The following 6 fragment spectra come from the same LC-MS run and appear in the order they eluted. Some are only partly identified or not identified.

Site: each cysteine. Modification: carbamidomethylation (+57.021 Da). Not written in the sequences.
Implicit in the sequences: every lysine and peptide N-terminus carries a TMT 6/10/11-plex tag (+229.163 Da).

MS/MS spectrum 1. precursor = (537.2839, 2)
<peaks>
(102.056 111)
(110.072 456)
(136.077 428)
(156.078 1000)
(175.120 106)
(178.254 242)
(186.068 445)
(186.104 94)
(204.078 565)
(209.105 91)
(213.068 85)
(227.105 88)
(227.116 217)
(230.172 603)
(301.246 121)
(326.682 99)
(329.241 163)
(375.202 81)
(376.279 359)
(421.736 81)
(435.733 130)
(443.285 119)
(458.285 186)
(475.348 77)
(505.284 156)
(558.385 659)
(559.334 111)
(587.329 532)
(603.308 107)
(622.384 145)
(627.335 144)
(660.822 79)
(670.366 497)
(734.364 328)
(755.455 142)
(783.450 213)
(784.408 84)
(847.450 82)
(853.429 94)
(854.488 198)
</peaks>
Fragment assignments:
E immonium: 102.056
H immonium: 110.072
y1: 156.078
y2-H2O: 209.105
y2: 227.116
intact tag: 230.172
a1: 301.246
b1: 329.241
b2: 458.285
parent-CH4SO^2: 505.284
a3: 559.334
b3: 587.329
b4-CH4SO: 670.366
b4: 734.364
b5-CH4SO: 783.450
b5: 847.450
b6-CH4SO: 854.488
Match: VEEM(+15.99)IAH
Estimated probability: 0.99
Close rivals: none found

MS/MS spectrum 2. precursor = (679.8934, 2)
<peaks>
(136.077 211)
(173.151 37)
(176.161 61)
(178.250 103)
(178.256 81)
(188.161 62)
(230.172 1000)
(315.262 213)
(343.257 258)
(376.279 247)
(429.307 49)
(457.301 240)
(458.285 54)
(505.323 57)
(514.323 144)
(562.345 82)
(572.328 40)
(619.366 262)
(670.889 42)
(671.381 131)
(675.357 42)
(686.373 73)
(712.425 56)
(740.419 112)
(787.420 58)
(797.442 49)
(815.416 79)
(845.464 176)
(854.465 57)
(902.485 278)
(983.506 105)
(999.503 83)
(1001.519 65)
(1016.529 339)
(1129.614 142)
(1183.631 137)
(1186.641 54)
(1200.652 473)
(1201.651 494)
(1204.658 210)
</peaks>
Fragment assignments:
intact tag: 230.172
a1: 315.262
b1: 343.257
y1: 376.279
a2: 429.307
b2: 457.301
y2: 505.323
b3: 514.323
y3: 562.345
y4: 619.366
parent-H2O^2: 670.889
parent-NH3^2: 671.381
a5: 712.425
b5: 740.419
b6: 797.442
y6: 845.464
b7: 854.465
y7: 902.485
b8: 983.506
y8-NH3: 999.503
y8: 1016.529
Match: LNGPQ(+0.98)GGEK
Estimated probability: 0.98
Close rivals: none found

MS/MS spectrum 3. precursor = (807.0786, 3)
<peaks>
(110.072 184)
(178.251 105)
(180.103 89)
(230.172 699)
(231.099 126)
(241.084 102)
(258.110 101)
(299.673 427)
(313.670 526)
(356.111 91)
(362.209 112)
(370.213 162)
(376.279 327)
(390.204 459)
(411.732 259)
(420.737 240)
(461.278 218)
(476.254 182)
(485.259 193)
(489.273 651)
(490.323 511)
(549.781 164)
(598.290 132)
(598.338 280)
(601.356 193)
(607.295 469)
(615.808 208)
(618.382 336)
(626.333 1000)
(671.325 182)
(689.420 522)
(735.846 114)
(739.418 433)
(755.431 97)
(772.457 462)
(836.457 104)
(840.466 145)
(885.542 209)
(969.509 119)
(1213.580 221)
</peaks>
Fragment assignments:
H immonium: 110.072
intact tag: 230.172
int(TE): 231.099
int(QE): 258.110
b3^2: 313.670
a1: 362.209
b4^2: 370.213
y1: 376.279
b1: 390.204
b5-H2O^2: 411.732
b5^2: 420.737
a2: 461.278
b6-H2O^2: 476.254
b6^2: 485.259
b2: 489.273
y2: 490.323
b7^2: 549.781
b8-H2O^2: 598.290
a3: 598.338
y3-NH3: 601.356
b8^2: 607.295
y3: 618.382
b3: 626.333
b9^2: 671.325
y4: 689.420
b10^2: 735.846
b4: 739.418
y5-CH4SO: 772.457
y5: 836.457
b5: 840.466
y6-CH4SO: 885.542
b6: 969.509
b8: 1213.580
Match: CVHLTEEDQEIM(+15.99)AQNK
Estimated probability: 0.99
Close rivals: none found

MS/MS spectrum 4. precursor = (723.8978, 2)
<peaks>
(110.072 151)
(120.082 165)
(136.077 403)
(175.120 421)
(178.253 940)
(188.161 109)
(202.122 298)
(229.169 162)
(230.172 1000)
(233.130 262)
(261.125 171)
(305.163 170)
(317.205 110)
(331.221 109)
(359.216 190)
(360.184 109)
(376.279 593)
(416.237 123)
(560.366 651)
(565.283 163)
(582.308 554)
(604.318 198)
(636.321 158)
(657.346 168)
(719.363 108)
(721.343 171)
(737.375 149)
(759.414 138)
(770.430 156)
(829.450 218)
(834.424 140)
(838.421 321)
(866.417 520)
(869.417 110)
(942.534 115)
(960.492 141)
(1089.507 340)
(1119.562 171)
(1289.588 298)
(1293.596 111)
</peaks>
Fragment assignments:
y1: 175.120
intact tag: 230.172
b1: 317.205
b4: 604.318
b7: 960.492
Match: SASELENVVNR
Estimated probability: 0.60
Close rivals: none found

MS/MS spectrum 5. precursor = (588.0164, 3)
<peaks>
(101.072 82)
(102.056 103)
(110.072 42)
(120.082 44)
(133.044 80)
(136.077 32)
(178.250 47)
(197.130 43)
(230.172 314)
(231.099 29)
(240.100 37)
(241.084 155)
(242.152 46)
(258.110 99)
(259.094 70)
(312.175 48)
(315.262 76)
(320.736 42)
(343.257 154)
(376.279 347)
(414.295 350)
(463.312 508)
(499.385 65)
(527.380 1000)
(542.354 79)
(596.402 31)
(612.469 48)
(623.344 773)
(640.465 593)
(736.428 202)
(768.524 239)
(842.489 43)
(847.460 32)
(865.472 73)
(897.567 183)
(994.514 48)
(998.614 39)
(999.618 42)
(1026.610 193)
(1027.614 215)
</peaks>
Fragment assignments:
Q immonium: 101.072
E immonium: 102.056
C(cam) immonium: 133.044
intact tag: 230.172
int(EE-CO): 231.099
int(QE-H2O): 240.100
int(EE-H2O): 241.084
int(IQ): 242.152
int(QE): 258.110
int(EE): 259.094
y3^2: 312.175
a1: 315.262
b1: 343.257
y1: 376.279
b2: 414.295
y2: 463.312
a3: 499.385
b3: 527.380
a4: 612.469
y3: 623.344
b4: 640.465
y4: 736.428
b5: 768.524
y5-H2O: 847.460
y5: 865.472
b6: 897.567
y6: 994.514
a7: 998.614
a7+i: 999.618
b7: 1026.610
b7+i: 1027.614
Match: IALIQEEICSK
Estimated probability: 0.99
Close rivals: none found

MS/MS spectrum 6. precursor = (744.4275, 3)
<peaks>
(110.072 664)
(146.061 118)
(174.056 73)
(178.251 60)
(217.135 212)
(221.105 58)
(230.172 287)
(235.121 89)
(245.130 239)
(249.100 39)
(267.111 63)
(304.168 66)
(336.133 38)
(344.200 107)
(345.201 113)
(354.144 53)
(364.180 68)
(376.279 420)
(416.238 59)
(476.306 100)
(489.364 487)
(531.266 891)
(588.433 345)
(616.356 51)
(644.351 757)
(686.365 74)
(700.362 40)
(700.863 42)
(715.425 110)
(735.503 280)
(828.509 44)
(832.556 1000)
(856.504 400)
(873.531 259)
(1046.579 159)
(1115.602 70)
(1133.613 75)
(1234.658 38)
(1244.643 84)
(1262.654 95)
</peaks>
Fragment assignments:
H immonium: 110.072
int(PF-CO): 217.135
intact tag: 230.172
int(HP): 235.121
int(PF): 245.130
int(EH-H2O): 249.100
int(EH): 267.111
int(IW(+3.99)): 304.168
int(SEH-H2O): 336.133
int(PFV): 344.200
b1: 345.201
int(SEH): 354.144
y1: 376.279
b2: 416.238
y2: 489.364
b3: 531.266
y3: 588.433
a4: 616.356
b4: 644.351
b10^2: 700.362
b10^2+i: 700.863
y4: 735.503
a6: 828.509
y5: 832.556
b6: 856.504
b7: 1046.579
b8-H2O: 1115.602
b8: 1133.613
a9: 1234.658
b9-H2O: 1244.643
b9: 1262.654
Match: DADIVIW(+3.99)SEHPFVLK
Estimated probability: 0.90
Close rivals: none found

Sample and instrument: Species: Desulfitobacterium hafniense DCB-2. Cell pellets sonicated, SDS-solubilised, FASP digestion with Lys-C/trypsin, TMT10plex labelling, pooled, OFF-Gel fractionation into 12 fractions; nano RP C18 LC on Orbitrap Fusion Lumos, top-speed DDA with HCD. Conditions of this sample: strain: DCB-2; material: cells; extract: OFF-Gel peptide fraction; fraction: 02. Proteolysis was carried out with trypsin. Fragmentation by HCD; spectra measured on Orbitrap Fusion Lumos.